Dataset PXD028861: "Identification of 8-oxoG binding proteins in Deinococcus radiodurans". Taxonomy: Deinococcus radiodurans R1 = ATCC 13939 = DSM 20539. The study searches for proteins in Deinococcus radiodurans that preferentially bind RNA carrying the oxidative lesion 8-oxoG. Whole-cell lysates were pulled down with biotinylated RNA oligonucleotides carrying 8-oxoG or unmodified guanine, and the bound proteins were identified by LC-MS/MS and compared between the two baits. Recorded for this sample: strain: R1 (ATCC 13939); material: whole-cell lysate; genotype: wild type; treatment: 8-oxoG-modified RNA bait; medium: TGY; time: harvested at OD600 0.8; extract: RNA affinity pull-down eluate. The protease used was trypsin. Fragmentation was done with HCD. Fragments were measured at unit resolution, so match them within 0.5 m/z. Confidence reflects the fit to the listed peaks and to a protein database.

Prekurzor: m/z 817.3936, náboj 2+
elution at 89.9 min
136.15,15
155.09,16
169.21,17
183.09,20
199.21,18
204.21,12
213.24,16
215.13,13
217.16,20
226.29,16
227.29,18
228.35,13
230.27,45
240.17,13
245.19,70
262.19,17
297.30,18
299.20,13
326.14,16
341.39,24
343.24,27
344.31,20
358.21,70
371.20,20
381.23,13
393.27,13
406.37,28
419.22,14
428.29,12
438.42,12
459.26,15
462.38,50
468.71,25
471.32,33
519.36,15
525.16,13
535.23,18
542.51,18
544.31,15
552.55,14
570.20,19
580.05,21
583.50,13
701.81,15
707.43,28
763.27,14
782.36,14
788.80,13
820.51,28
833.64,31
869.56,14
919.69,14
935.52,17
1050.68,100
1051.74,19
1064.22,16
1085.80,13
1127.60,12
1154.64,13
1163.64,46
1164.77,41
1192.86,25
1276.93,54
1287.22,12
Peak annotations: y2 262.19, y4 406.37, y5 535.23, y7 707.43, y8 820.51, y9 935.52, y10 1050.68, y11 1163.64, y12 1276.93, b2 245.19, b3 358.21, b4 471.32, a2 217.16, y10 M+1 1051.74, y11 M+1 1164.77
Putative peptide: DEILIDDLTAESGDK (high)
Modified residues: none
Molecular formula: C68H112N16O30
Backbone bonds with an ion: 10 of 14
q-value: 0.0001
From protein: Polyribonucleotide nucleotidyltransferase (pnp, Q9RSR1)
Protein's organism: Deinococcus radiodurans